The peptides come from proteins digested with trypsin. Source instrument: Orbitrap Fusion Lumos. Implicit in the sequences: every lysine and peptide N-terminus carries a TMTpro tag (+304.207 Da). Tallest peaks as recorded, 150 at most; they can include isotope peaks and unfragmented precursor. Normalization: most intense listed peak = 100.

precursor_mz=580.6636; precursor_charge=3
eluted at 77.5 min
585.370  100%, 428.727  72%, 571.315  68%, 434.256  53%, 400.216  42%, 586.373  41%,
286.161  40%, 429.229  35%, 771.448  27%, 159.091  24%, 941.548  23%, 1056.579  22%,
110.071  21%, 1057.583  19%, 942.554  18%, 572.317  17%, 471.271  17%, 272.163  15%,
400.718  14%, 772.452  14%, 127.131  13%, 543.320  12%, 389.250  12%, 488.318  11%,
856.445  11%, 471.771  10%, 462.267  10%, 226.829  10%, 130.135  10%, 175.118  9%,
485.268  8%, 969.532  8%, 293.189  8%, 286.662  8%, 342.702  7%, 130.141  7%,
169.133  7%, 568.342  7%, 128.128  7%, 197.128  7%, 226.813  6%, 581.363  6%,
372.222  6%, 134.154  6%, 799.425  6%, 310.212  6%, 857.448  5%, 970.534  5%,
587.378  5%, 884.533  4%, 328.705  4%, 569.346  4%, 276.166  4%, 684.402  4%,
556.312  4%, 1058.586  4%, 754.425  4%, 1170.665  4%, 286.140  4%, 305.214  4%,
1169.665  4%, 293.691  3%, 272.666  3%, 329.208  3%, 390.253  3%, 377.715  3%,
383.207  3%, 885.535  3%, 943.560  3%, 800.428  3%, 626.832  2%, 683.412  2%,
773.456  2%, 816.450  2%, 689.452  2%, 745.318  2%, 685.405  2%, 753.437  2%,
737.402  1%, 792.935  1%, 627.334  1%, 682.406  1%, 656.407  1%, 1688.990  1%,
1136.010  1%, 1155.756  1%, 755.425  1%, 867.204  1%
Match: EHIDGLWPVLTR, probability 99%
Modified residues: only the fixed ones | Calculated mass: 1738.9691 Da | Bond coverage: 11 of 11 | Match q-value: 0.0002 | Precursor neutral mass: 1738.969 Da
Fragment matches:
  110.071 immonium H
  127.131 reporter ion
  128.128 reporter ion
  130.135 reporter ion
  130.141 reporter ion
  134.154 reporter ion
  159.091 immonium W
  169.133 PV-CO internal
  175.118 y1
  197.128 PV internal
  276.166 y2
  286.140 IDG internal
  286.161 b2++
  286.662 b2++ iso1
  293.189 y5++
  293.691 y5++ iso1
  305.214 whole tag
  310.212 PVL internal
  342.702 b3++
  372.222 y3-NH3
  377.715 y6-NH3++
  383.207 WPV internal
  389.250 y3
  390.253 y3 iso1
  400.216 b4++
  400.718 b4++ iso1
  428.727 b5++
  429.229 b5++ iso1
  434.256 b1
  485.268 b6++
  488.318 y4
  543.320 a2
  568.342 y5-NH3
  569.346 y5-NH3 iso1
  571.315 b2
  572.317 b2 iso1
  585.370 y5
  586.373 y5 iso1
  587.378 y5 iso2
  626.832 b8++
  627.334 b8++ iso1
  656.407 a3
  684.402 b3
  685.405 b3 iso1
  753.437 y6-H2O
  754.425 y6-NH3
  755.425 y6-NH3 iso1
  771.448 y6
  772.452 y6 iso1
  773.456 y6 iso2
  799.425 b4
  800.428 b4 iso1
  856.445 b5
  857.448 b5 iso1
  884.533 y7
  885.535 y7 iso1
  941.548 y8
  942.554 y8 iso1
  943.560 y8 iso2
  969.532 b6
  970.534 b6 iso1
  1056.579 y9
  1057.583 y9 iso1
  1058.586 y9 iso2
  1169.665 y10
  1170.665 y10 iso1